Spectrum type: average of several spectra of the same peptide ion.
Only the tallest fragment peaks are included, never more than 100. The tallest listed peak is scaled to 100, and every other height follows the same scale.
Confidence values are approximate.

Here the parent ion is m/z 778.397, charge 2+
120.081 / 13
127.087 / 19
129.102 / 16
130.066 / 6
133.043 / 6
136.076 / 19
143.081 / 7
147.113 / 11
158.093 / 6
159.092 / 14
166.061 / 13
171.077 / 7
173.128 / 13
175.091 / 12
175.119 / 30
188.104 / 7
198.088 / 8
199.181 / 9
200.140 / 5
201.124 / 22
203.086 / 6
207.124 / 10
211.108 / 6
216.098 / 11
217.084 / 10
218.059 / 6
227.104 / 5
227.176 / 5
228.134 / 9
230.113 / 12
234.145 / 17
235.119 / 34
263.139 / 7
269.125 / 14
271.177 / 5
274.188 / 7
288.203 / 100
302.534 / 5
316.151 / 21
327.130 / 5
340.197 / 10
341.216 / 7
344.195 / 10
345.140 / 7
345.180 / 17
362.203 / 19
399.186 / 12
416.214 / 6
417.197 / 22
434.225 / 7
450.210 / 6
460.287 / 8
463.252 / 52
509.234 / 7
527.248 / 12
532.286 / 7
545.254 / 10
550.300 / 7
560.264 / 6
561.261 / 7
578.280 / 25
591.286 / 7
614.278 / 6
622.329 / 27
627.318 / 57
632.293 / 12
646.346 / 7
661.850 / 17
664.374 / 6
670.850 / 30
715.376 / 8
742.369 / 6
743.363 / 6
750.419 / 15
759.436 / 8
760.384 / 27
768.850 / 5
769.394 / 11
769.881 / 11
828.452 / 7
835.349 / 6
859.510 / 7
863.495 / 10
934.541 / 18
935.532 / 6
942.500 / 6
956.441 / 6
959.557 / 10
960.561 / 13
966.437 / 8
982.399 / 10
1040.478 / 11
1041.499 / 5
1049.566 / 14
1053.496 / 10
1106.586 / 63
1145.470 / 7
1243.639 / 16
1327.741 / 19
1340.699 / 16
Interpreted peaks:
120.081,imm(F)
158.093,y1-NH3
175.119,y1
188.104,a2
198.088,b2-H2O
216.098,b2
271.177,y2-NH3
288.203,y2
450.210,b4
532.286,y4-H2O
550.300,y4
591.286,int PHGDAI
622.329,y11++
661.850,y12-H2O++
670.850,y12++
750.419,y6
769.394,precursor-H2O++
769.881,precursor-NH3++
863.495,y7
934.541,y8
935.532,y8 13C
1049.566,y9
1106.586,y10
1243.639,y11
1340.699,y12
Proposed peptide: NTPHGDAITVFDLR - high, 99%
Modifications: none
Formula: C68H106N20O22
Taxon: Escherichia coli
Residues whose order the peaks leave open: N1-T2, T9-V10, F11-D12

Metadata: The sample under study is from Escherichia coli. Fragmentation: HCD.